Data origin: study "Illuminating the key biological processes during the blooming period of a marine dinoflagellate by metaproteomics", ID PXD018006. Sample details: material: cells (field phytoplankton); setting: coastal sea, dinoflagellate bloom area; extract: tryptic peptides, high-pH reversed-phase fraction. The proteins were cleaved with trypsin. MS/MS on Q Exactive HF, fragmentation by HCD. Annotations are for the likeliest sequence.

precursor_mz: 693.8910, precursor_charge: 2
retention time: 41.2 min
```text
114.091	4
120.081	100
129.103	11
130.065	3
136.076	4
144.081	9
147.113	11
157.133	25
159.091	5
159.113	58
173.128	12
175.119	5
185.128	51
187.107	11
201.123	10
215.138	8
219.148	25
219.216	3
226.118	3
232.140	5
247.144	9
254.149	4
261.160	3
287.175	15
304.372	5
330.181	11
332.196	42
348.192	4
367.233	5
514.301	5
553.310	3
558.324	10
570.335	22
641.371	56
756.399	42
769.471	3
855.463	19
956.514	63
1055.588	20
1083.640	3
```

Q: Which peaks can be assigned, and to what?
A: 120.081 immonium F | 157.133 a2 | 173.128 internal VT-CO | 175.119 y1 | 185.128 b2 | 201.123 internal VT | 219.148 internal FV-CO | 226.118 internal PQ | 232.140 y2 | 247.144 internal FV | 261.160 internal LF | 330.181 internal FVT-H2O | 332.196 b3 | 348.192 internal FVT | 514.301 b5-H2O | 553.310 y5-NH3 | 570.335 y5 | 641.371 y6 | 756.399 y7 | 855.463 y8 | 956.514 y9 | 1055.588 y10

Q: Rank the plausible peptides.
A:
1. ALFVTVDAPQLGR	0.99

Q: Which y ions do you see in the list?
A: y1, y2, y5, y6, y7, y8, y9 and y10.

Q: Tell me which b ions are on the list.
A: b2 and b3.

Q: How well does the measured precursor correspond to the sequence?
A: Calc. m/z 693.8906, error +0.5 ppm.